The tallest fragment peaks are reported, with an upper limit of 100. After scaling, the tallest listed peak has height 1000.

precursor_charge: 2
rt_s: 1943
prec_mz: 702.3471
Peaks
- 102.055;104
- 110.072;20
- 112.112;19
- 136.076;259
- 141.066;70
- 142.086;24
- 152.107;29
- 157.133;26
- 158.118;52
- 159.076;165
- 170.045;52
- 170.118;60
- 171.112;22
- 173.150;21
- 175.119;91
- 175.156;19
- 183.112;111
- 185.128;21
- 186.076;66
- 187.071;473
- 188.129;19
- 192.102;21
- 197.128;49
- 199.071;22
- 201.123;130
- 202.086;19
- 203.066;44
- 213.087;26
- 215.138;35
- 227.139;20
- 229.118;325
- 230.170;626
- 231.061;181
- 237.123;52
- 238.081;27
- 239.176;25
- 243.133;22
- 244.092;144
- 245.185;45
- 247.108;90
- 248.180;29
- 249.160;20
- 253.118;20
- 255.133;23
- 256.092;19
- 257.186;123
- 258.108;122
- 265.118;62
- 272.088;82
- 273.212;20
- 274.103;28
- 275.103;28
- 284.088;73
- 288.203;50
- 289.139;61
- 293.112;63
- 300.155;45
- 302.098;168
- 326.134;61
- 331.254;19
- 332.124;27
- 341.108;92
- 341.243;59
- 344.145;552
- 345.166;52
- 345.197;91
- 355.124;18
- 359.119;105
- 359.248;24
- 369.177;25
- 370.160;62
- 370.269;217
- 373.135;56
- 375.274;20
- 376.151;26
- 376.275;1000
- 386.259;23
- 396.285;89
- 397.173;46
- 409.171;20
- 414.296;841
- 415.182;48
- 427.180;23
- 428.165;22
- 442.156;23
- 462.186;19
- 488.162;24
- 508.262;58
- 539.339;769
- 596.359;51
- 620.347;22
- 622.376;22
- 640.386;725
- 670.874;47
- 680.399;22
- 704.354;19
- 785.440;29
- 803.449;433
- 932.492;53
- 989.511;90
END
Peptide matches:
1) LDDAGEYTYK[+229.1629] (99%)
Mods: a TMT 6/10/11-plex tag on K10
Elemental formula: C60[13C]4H95N12[15N]O22
Calculated mass: 1402.6819 Da
Precursor error: -1.6 ppm
Explained intensity: 66%
Bond coverage: 8 of 9
Source protein: Titin (Ttn, A2ASS6)
Species: Mus musculus
Neutral mass: 1402.680 Da
Order not shown by the fragments: L1-D2
Assignments:
E immonium	102.06
Y immonium	136.08
int(DA-CO)	159.08
int(DA)	187.07
a2	201.12
int(DD-CO)	203.07
b2	229.12
cleaved tag	230.17
int(DD)	231.06
int(YT-CO)	237.12
int(DAG)	244.09
int(YT-H2O)	247.11
int(AGE)	258.11
int(YT)	265.12
int(EY-H2O)	275.10
int(EY)	293.11
int(DDA)	302.10
b3-H2O	326.13
b3	344.15
int(DDAG)	359.12
y1-NH3	359.25
int(DAGE)	373.14
y1	376.28
b4-H2O	397.17
b4	415.18
y2	539.34
y3-H2O	622.38
y3	640.39
y4-H2O	785.44
y4	803.45
y5	932.49
y6	989.51

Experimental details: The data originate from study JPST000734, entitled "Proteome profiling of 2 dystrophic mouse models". The sample is from Mus musculus. Sample conditions: strain: C57BL/6 background; material: tibialis anterior muscle; health: mixed: healthy and Duchenne muscular dystrophy models; time: 16 weeks of age; multiplexed genotypes: wild type, mdx, mdx52 (3 mice each); fraction: IEF fraction 11. Proteolysis was carried out with trypsin. Fragmentation was carried out by HCD, with Q Exactive as the instrument.